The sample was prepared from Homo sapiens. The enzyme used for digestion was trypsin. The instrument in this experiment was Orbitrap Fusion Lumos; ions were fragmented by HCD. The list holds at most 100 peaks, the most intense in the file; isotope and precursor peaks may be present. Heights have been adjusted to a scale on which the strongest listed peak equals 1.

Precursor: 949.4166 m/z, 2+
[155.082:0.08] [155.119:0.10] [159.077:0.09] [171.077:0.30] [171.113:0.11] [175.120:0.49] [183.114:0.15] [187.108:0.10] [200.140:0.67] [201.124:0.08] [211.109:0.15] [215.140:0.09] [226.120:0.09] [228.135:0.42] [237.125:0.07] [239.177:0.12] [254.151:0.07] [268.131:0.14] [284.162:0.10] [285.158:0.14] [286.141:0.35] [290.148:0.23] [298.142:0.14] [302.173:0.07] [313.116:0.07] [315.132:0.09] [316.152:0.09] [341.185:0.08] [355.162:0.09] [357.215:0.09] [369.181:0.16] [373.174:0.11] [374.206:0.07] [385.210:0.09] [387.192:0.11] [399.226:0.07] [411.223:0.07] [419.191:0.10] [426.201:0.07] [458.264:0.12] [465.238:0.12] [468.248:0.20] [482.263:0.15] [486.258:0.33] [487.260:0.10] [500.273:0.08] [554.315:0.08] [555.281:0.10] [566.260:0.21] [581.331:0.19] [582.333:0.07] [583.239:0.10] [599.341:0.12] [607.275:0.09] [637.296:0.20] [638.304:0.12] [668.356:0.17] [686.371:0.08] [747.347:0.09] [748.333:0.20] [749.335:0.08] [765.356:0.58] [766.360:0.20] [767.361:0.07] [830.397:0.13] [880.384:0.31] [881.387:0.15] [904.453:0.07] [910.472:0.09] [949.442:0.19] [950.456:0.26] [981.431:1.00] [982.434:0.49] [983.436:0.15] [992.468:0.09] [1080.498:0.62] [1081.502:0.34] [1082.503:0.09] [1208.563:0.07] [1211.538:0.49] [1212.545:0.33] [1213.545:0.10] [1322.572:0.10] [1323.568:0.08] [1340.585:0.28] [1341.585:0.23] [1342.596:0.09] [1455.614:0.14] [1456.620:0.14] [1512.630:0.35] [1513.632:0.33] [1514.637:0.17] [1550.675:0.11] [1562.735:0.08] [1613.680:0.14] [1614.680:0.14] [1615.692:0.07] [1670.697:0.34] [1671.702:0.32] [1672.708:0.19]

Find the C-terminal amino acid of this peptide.
The residue is arginine (R).

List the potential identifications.
NLGTGDEMVTDQAFEDR
Confidence: 99%

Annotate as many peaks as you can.
y1: 175.12
y2: 290.15
y3: 419.19
y4: 566.26
y5: 637.30
y6: 765.36
y7: 880.38
y8: 981.43
y9: 1080.50
y10: 1211.54
y11: 1340.59
y12: 1455.61
y13: 1512.63
y14: 1613.68
y15: 1670.70
b2: 228.14
b3: 285.16
y6-H2O: 747.35
y6-NH3: 748.33
y11-H2O: 1322.57
b2-NH3: 211.11
b3-NH3: 268.13
b4-NH3: 369.18
b5-NH3: 426.20
a2: 200.14
GT internal: 159.08
LG internal: 171.11
VT-H2O internal: 183.11
VT internal: 201.12
VTD-H2O internal: 298.14
DQA internal: 315.13
VTD internal: 316.15
y5 isotope: 638.30
y6-NH3 isotope: 749.34
y6 isotope: 766.36
y6 2nd isotope: 767.36
y7 isotope: 881.39
y8 isotope: 982.43
y8 2nd isotope: 983.44
y9 isotope: 1081.50
y9 2nd isotope: 1082.50
y10 isotope: 1212.55
y10 2nd isotope: 1213.55
y11-H2O isotope: 1323.57
y11 isotope: 1341.59
y11 2nd isotope: 1342.60
y12 isotope: 1456.62
y13 isotope: 1513.63
y13 2nd isotope: 1514.64
y14 isotope: 1614.68
y14 2nd isotope: 1615.69
y15 isotope: 1671.70
y15 2nd isotope: 1672.71

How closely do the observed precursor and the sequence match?
The computed m/z is 949.4153; the error is therefore +1.4 ppm.

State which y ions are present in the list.
y1, y2, y3, y4, y5, y6, y7, y8, y9, y10, y11, y12, y13, y14 and y15.

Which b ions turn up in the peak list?
b2 and b3.

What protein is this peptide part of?
Laminin subunit gamma-1 (LAMC1, P11047), residues 1058 to 1074.